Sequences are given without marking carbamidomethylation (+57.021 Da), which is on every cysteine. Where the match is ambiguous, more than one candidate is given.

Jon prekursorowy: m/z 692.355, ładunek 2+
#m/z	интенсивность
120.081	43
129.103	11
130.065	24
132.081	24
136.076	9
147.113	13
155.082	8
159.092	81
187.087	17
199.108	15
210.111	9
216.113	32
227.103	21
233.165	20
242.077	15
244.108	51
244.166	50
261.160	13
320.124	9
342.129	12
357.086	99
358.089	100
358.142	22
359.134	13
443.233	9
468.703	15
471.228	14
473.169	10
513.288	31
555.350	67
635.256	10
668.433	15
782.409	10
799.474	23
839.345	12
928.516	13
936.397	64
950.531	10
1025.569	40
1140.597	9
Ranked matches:
1. GWDPEMIPTLPK [0.99]
PTMs: none
Molecular formula: C64H98N14O18S
Monoisotopic mass: 1382.6904 Da
Matched intensity: 52%
Cleavages seen: 8 of 11
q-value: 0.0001
Specificity: one end was not made by the enzyme
Residues whose order the peaks leave open: G1-W2, P8-L10
Marked peaks: y1 at 147.113, y2 at 244.166, y5 at 555.350, y6 at 668.433, y7 at 799.474, y8 at 928.516, y9 at 1025.569, y9++ at 513.288, y10 at 1140.597, b2 at 244.108, b3 at 359.134, y1-H2O at 129.103, a2 at 216.113, internal PT at 199.108, internal PE at 227.103, internal DPE at 342.129, internal PEM at 358.142, internal MIPT at 443.233, internal PEMI at 471.228, internal DPEM at 473.169, imm(W) at 159.092

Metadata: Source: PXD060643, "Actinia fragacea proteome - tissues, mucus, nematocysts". Sample from Actinia fragacea. Experimental condition: extract: SDT buffer protein extract, trypsin digest. The peptides result from digestion with trypsin. For these measurements the instrument was Q Exactive HF and fragmentation was done by HCD.